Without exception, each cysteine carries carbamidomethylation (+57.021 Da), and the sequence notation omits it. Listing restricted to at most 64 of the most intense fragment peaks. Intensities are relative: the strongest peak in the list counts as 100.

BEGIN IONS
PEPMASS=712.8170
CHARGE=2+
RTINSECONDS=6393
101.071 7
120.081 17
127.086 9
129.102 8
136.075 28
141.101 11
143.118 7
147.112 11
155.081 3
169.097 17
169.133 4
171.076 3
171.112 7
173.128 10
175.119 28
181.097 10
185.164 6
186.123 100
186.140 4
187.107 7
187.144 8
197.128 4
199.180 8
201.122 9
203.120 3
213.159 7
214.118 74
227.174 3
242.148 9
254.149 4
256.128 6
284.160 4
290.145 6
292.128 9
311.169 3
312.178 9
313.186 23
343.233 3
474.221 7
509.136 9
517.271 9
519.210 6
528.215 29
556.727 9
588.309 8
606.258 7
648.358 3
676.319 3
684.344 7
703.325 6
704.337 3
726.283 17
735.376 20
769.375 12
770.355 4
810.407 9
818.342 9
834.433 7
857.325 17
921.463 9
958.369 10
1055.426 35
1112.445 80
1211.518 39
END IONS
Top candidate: NVVGPTMCFEDR
Estimated probability: 99%
Modified residues: only the fixed ones | Molecular formula: C59H93N17O20S2 | Mass error: -2.1 ppm | From protein: Protein FAM3D (FAM3D, Q96BQ1) | Location: 76-87 | Measured neutral mass: 1423.619 Da | Residues whose order the peaks leave open: N1-V2, C8-E10
Annotated peaks: y1 175.119 | y2 290.145 | y5 726.283 | y6 857.325 | y7 958.369 | y8 1055.426 | y8++ 528.215 | y9 1112.445 | y9++ 556.727 | y10 1211.518 | y10++ 606.258 | b2 214.118 | b3 313.186 | y8-H2O++ 519.210 | a2 186.123 | internal GP-CO 127.086 | internal GP 155.081 | internal VGP 254.149 | internal GPT 256.128 | immonium F 120.081

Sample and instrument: Sample: Homo sapiens. Recorded for this sample: material: colorectal tissue, microdissected cells (FFPE); clinical group: normal mucosa. Spectra were acquired by HCD fragmentation.